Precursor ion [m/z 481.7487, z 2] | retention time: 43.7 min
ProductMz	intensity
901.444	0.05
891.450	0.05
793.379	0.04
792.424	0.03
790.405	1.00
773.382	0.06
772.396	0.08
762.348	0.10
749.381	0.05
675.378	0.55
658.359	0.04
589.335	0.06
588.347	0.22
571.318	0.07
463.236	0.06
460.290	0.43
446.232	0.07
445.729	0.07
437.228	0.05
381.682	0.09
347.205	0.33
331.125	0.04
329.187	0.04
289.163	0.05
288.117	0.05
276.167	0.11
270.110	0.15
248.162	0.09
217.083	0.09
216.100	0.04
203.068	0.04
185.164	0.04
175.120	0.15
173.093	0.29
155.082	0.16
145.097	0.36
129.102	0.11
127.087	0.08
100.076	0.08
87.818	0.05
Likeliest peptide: ATDSQLATR - confident, 99%
Molecular formula: C38H67N13O16
Precursor error: -0.0 ppm
Backbone bonds with an ion: 8 of 8
Precursor neutral mass: 961.483 Da
Residues the ladder does not order: none
Fragment assignments: 145.097 a2, 155.082 b2-H2O, 173.093 b2, 175.120 y1, 203.068 int DS, 216.100 int SQ, 217.083 int TD, 270.110 b3-H2O, 276.167 y2, 288.117 b3, 331.125 int DSQ, 347.205 y3, 437.228 y8-H2O²⁺, 446.232 y8²⁺, 460.290 y4, 571.318 y5-NH3, 588.347 y5, 658.359 y6-NH3, 675.378 y6, 772.396 y7-H2O, 773.382 y7-NH3, 790.405 y7, 891.450 y8

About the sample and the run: Experimental condition: organism: Saccharomyces cerevisiae. Proteins were subjected to digestion with trypsin. Fragmentation by HCD.